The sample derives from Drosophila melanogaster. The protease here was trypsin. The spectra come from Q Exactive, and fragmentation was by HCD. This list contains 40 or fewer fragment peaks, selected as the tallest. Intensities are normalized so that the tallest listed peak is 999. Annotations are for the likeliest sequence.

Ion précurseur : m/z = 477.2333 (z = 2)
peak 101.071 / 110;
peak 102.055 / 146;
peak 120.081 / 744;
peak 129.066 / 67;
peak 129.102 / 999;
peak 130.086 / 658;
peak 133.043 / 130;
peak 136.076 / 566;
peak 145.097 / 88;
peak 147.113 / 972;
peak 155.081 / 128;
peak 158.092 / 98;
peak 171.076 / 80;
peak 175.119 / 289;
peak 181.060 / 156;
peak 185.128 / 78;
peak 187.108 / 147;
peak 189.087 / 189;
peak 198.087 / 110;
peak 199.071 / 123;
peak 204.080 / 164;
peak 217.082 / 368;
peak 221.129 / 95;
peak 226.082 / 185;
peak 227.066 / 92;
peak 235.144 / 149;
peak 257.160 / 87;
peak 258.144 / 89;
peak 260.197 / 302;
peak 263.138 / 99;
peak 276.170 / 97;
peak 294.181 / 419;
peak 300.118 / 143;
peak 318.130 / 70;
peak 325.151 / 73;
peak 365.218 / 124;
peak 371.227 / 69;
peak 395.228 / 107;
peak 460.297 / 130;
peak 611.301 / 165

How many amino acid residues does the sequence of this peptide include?
A total of 8 residues.

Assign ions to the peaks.
129.102 y1-H2O
147.113 y1
120.081 imm F
130.086 y1-NH3
294.181 y2
226.082 b2-H2O
611.301 y5
102.055 imm E
300.118 internal SET-H2O
101.071 a1
395.228 y3
276.170 y2-H2O
227.066 b2-NH3
325.151 b3-H2O
318.130 internal SET

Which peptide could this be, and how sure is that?
QDVSETFK
P(correct): 99%
Not ruled out: none close

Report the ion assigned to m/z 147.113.
m/z 147.113: y1, the last residue (K), charge 1+.

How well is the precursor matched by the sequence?
Theoretical m/z 477.2324; mass error +2.0 ppm.

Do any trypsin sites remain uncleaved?
The peptide contains none.

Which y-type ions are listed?
y1, y2, y3 and y5.